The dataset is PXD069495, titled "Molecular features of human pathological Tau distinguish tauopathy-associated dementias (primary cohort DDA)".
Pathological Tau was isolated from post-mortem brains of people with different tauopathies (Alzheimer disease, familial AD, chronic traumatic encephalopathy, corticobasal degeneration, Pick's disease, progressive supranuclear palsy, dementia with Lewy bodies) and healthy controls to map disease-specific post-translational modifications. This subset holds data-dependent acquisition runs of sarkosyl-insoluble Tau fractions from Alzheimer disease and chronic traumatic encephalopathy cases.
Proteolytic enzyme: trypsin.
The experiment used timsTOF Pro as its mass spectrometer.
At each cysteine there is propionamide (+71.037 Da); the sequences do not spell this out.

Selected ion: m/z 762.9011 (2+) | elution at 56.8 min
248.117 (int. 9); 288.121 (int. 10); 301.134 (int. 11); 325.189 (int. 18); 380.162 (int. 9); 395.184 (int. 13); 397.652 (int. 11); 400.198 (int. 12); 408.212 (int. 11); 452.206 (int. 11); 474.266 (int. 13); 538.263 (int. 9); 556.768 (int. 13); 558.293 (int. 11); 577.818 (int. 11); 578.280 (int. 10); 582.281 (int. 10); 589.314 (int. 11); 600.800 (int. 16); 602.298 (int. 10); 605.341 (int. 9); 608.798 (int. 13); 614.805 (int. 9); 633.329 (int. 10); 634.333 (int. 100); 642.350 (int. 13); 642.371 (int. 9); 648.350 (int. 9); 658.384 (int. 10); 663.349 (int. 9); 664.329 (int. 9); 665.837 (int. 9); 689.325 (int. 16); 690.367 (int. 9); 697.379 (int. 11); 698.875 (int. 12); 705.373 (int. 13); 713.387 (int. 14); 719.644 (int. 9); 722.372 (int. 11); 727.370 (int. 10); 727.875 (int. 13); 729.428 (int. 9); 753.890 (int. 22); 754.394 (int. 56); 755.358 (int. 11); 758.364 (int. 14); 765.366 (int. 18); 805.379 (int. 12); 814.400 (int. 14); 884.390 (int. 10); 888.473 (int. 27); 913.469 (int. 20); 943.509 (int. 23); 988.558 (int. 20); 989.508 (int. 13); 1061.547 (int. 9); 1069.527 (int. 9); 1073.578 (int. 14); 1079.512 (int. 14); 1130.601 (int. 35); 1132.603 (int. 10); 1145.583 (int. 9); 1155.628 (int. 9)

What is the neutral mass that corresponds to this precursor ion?
By the relation M = (m/z − 1.00728) × 2, M is 1523.788 Da.

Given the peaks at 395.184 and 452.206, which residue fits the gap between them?
Observed 57.022, residue mass 57.021, matched to glycine (G).

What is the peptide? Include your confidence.
1. AWHGGCLALAELGR	highly likely, 90%

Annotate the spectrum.
- 634.333: y12^2
- 1130.601: y11
- 753.890: precursor-18^2
- 1073.578: y10
- 395.184: b3
- 474.266: y4
- 727.875: y13^2 isotope
- 452.206: b4
- 658.384: y6
- 727.370: y13^2
- 729.428: y7